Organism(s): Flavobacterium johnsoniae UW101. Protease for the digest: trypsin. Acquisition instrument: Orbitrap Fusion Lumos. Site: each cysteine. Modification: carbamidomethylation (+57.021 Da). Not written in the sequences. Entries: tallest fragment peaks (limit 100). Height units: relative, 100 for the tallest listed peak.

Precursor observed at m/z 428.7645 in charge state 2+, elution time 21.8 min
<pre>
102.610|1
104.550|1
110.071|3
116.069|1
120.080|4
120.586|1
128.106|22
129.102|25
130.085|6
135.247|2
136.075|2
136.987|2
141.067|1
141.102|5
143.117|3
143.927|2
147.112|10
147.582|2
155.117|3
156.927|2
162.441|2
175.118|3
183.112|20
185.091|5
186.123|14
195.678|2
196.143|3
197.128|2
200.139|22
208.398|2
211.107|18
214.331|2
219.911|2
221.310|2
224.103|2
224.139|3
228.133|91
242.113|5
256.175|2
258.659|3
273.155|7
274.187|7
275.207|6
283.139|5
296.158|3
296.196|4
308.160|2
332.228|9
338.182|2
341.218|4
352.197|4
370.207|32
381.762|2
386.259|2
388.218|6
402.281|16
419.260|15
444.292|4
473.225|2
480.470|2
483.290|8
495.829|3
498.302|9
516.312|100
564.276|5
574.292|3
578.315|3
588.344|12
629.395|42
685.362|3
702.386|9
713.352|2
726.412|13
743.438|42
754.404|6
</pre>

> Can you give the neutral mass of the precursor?
855.514 Da, calculated as (m/z − 1.00728) × 2.

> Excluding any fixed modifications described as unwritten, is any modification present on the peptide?
No modifications to list.

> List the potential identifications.
INLPSGKK, probability 0.99

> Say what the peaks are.
y1+ 147.112
y2+ 275.207
y3+ 332.228
y4+ 419.260
y5+ 516.312
y5++ 258.659
y6+ 629.395
y7+ 743.438
b2+ 228.133
b3+ 341.218
y1-H2O+ 129.102
y1-NH3+ 130.085
y5-H2O+ 498.302
y7-NH3+ 726.412
b2-NH3+ 211.107
a2+ 200.139
int. PS 185.091
int. GK 186.123
int. PSG-H2O 224.103
int. PSG 242.113
int. SGK 273.155
int. PSGK 370.207

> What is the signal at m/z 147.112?
What appears at m/z 147.112 is y1+, namely the last residue (K), charge 1+.

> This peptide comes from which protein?
Aminopeptidase N-like protein peptidase family M1 (Fjoh_3437, A5FEB2), residues 341 to 348.